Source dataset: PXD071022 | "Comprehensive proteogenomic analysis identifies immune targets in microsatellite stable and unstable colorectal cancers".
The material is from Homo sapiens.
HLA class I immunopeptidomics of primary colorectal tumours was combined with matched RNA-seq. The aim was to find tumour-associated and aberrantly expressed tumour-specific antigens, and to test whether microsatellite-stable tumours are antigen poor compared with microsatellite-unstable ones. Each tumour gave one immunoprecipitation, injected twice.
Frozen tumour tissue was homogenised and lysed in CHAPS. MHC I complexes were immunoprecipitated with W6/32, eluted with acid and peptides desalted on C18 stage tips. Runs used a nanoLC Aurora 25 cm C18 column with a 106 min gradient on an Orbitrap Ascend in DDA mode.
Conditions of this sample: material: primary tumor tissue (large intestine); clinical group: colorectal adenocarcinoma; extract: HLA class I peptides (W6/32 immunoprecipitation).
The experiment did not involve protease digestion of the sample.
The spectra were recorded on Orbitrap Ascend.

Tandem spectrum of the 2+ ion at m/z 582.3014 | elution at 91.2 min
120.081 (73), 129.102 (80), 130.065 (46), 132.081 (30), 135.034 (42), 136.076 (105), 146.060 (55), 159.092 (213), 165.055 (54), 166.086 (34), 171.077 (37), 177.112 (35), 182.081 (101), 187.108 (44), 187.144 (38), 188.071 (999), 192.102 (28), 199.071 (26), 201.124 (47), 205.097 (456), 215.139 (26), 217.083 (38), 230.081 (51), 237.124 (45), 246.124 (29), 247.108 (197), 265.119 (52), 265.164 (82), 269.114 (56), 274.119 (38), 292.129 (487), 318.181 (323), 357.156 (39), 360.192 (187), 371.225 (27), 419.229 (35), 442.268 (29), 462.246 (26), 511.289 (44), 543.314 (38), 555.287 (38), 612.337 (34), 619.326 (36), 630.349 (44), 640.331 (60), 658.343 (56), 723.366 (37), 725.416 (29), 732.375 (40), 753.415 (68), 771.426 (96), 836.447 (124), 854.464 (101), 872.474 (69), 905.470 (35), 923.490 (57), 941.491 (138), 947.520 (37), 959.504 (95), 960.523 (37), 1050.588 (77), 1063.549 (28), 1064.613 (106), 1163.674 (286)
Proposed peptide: ESLKAELTSW [very high, 99%]
Calculated mass: 1162.5870 Da
Precursor error: +1.1 ppm
Explained intensity: 34%
Bond coverage: 5 of 9
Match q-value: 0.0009
Protein match: Probable ATP-dependent RNA helicase DDX60 (DDX60, Q8IY21)
Location: 1074-1083
Peaks accounted for:
- 205.097: y1
- 292.129: y2
- 947.520: y8
- 217.083: b2
- 658.343: b6
- 771.426: b7
- 872.474: b8
- 959.504: b9
- 274.119: y2-H2O
- 199.071: b2-H2O
- 511.289: b5-H2O
- 640.331: b6-H2O
- 753.415: b7-H2O
- 854.464: b8-H2O
- 941.491: b9-H2O
- 630.349: a6
- 442.268: internal LKAE
- 159.092: imm W